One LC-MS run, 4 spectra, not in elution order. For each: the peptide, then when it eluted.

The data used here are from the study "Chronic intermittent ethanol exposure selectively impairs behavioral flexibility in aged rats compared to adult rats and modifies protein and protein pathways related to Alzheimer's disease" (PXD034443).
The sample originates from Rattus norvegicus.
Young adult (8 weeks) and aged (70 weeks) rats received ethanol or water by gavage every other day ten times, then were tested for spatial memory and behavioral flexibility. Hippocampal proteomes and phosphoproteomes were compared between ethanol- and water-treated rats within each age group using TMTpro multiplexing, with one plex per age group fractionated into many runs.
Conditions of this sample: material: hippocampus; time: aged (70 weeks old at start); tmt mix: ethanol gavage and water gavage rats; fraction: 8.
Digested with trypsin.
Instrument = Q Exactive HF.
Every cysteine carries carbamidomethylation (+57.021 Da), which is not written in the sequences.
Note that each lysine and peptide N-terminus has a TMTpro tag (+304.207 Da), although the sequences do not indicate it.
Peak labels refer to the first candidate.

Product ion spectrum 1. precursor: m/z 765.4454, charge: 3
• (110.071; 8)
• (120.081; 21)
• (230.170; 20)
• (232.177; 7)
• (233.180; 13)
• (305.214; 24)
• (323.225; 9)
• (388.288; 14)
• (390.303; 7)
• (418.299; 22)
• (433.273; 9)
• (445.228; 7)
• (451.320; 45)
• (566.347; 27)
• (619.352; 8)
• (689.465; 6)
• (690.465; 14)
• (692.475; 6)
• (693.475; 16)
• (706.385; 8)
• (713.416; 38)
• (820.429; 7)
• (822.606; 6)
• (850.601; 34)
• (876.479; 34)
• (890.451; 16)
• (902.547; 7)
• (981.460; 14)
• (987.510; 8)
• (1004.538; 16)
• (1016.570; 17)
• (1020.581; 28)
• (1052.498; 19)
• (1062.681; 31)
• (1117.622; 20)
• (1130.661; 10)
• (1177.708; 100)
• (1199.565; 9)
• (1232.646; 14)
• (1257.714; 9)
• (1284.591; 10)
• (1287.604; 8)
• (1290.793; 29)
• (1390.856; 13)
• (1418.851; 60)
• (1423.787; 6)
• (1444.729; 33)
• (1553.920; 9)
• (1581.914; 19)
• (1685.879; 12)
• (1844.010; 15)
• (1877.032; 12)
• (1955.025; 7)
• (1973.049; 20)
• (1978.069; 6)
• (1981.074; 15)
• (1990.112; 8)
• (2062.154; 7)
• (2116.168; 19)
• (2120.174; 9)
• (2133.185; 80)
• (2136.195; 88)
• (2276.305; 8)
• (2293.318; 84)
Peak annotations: 451.320 y_1 +K; 566.347 y_2 +D; 713.416 y_3 +F; 876.479 y_4 +Y; 1004.538 y_5 +Q; 1117.622 y_6 +I; 1232.646 y_7 +D; 1444.729 y_9 +PD; 1877.032 y_10 +K; 418.299 b_1 +L; 850.601 b_2 +K; 1062.681 b_4 +PD; 1177.708 b_5 +D; 1290.793 b_6 +I; 1418.851 b_7 +Q; 1581.914 b_8 +Y; 1844.010 b_10 +FD; 987.510 y_5-NH3; 390.303 a_1; 822.606 a_2; 1390.856 a_7; 1553.920 a_8; 120.081 imm F; 305.214 cleaved tag
Sequence: LKPDDIQYFDK (99%)
tR = 68.6 min

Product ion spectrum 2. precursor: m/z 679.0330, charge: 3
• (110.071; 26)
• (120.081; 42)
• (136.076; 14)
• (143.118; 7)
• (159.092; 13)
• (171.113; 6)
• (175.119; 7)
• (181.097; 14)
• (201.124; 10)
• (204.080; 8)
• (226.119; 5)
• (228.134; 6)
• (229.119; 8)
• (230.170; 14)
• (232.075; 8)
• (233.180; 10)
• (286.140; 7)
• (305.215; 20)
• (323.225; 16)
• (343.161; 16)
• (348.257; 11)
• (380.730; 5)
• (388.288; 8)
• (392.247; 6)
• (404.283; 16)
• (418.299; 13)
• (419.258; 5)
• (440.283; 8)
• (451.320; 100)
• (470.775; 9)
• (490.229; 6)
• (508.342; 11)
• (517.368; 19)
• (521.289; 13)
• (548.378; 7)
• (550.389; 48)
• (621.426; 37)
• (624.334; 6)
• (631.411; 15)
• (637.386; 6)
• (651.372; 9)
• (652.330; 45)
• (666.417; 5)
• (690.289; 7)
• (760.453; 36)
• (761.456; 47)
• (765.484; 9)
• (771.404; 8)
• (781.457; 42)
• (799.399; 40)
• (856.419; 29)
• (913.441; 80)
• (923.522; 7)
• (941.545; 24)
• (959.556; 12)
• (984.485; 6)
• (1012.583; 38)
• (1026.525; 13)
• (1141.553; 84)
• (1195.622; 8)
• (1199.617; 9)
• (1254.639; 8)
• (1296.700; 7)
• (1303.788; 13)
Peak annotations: 451.320 y_1 +K; 550.389 y_2 +V; 621.426 y_3 +A; 781.457 y_4 +C; 392.247 b_1 +S; 521.289 b_2 +E; 652.330 b_3 +M; 799.399 b_4 +F; 856.419 b_5 +G; 913.441 b_6 +G; 1026.525 b_7 +L; 1141.553 b_8 +D; 1254.639 b_9 +I; 624.334 a_3; 771.404 a_4; 143.118 GL-CO internal; 171.113 GL internal; 201.124 LD-CO internal; 204.080 CA-CO internal; 228.134 GGL internal; 229.119 LD internal; 232.075 CA internal; 286.140 GLD internal; 343.161 GGLD internal; 120.081 imm F; 305.215 cleaved tag
Sequence: SEMFGGLDICAVK (99%)
tR = 85.9 min

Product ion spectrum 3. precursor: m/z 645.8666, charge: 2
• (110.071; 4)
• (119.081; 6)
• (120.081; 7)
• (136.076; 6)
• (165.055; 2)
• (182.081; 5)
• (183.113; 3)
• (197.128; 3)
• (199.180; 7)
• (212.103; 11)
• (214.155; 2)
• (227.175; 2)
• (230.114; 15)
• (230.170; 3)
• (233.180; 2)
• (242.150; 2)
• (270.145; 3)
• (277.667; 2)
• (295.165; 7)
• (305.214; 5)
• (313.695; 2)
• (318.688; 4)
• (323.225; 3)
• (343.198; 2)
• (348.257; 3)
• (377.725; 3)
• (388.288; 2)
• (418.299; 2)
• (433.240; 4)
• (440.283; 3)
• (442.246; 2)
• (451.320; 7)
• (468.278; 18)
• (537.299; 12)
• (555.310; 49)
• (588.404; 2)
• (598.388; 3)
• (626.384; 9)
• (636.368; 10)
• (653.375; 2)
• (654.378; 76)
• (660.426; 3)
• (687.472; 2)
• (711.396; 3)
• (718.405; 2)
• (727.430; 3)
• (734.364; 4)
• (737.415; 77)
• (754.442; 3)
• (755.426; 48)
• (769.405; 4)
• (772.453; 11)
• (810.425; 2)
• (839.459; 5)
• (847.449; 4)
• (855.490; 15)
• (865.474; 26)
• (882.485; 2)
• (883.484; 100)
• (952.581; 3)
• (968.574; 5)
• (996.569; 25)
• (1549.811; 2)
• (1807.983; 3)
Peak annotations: 182.081 y_1 +Y; 295.165 y_2 +I; 468.278 b_1 +Y; 555.310 b_2 +S; 654.378 b_3 +V; 755.426 b_4 +T; 883.484 b_5 +Q; 996.569 b_6 +L; 537.299 b_2-H2O; 636.368 b_3-H2O; 737.415 b_4-H2O; 865.474 b_5-H2O; 440.283 a_1; 626.384 a_3; 727.430 a_4; 855.490 a_5; 968.574 a_6; 199.180 LI-CO internal; 212.103 TQ-H2O internal; 214.155 QL-CO internal; 227.175 LI internal; 230.114 TQ internal; 242.150 QL internal; 343.198 TQL internal; 136.076 imm Y; 305.214 cleaved tag
Sequence: YSVTQLIY (99%)
tR = 91.9 min

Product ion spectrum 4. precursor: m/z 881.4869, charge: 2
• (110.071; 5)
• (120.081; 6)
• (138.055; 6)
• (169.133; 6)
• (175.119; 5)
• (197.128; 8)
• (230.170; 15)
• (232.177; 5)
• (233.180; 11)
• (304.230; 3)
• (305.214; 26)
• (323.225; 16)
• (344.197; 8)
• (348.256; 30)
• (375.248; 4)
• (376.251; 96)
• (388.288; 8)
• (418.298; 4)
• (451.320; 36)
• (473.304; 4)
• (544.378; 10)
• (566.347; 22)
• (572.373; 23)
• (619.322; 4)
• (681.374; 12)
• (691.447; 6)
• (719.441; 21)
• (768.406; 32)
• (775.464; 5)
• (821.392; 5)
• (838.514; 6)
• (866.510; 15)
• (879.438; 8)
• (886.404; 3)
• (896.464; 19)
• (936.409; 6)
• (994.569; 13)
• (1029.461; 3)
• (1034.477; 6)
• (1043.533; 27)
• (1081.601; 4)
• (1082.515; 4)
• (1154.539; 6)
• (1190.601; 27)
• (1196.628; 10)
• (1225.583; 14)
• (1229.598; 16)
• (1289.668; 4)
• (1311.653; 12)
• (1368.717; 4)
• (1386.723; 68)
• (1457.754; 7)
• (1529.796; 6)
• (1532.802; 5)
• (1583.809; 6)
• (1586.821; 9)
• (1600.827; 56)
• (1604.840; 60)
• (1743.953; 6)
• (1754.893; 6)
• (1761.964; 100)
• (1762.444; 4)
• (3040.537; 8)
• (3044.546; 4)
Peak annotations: 451.320 y_1 +K; 566.347 y_2 +D; 681.374 y_3 +D; 768.406 y_4 +S; 896.464 y_5 +Q; 1043.533 y_6 +F; 1190.601 y_7 +F; 1289.668 y_8 +V; 1386.723 y_9 +P; 376.251 b_1 +A; 473.304 b_2 +P; 572.373 b_3 +V; 719.441 b_4 +F; 866.510 b_5 +F; 994.569 b_6 +Q; 1081.601 b_7 +S; 1196.628 b_8 +D; 1311.653 b_9 +D; 879.438 y_5-NH3; 1368.717 y_9-H2O; 348.256 a_1; 544.378 a_3; 691.447 a_4; 838.514 a_5; 1761.964 prec; 169.133 PV-CO internal; 197.128 PV internal; 344.197 PVF internal; 619.322 PVFFQ internal; 120.081 imm F; 305.214 cleaved tag
Sequence: APVFFQSDDK (99%)
tR = 69.2 min